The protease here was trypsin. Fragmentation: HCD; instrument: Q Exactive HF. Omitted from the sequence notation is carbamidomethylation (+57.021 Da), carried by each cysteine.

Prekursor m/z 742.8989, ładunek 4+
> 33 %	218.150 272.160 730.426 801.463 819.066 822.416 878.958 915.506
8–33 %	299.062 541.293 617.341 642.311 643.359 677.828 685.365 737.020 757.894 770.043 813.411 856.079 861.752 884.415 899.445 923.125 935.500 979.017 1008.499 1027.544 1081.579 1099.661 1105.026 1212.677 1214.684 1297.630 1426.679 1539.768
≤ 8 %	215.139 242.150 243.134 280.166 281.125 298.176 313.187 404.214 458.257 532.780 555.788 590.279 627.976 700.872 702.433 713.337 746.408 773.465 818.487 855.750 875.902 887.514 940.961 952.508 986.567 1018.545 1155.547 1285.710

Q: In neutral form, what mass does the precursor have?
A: With 1.00728 as the proton mass, (m/z − 1.00728) × 4 = 2967.566 Da.

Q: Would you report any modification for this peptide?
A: Nope.

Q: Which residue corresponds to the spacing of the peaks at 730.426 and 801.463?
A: The gap amounts to 71.037; the matching residue is alanine (A) at residue mass 71.037.

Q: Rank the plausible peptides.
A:
#1 LRFEAIANPSLLENDADLAIRIEADAK (confidence 99%)

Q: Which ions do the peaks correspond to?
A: 215.139: int(LE-CO) | 218.150: y2+ | 243.134: int(LE) | 280.166: int(PSL-H2O) | 298.176: int(PSL) | 404.214: y4+ | 458.257: b8++ | 541.293: b10-H2O++ | 617.341: b5+ | 643.359: y12++ | 685.365: y19+++ | 700.872: y13++ | 702.433: a6+ | 730.426: b6+ | 757.894: y14++ | 773.465: a7+ | 801.463: b7+ | 813.411: y15-H2O++ | 822.416: y15++ | 878.958: y16++ | 887.514: a8+ | 915.506: b8+ | 935.500: y17++ | 952.508: y26+++ | 979.017: y18++ | 986.567: y9+ | 1081.579: b10-H2O+ | 1212.677: b11+ | 1214.684: y11+ | 1285.710: y12+

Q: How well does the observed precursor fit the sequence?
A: Calculated m/z 742.8989 implies an error of 0.0 ppm.

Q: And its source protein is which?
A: Chaperone protein HtpG (htpG, Q0K8D7), residues 47 to 73.

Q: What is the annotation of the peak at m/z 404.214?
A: The peak at m/z 404.214 is the ion y4+, which here means the last 4 residues (ADAK), charge 1+.

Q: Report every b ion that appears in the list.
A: b5, b6, b7, b8 and b11.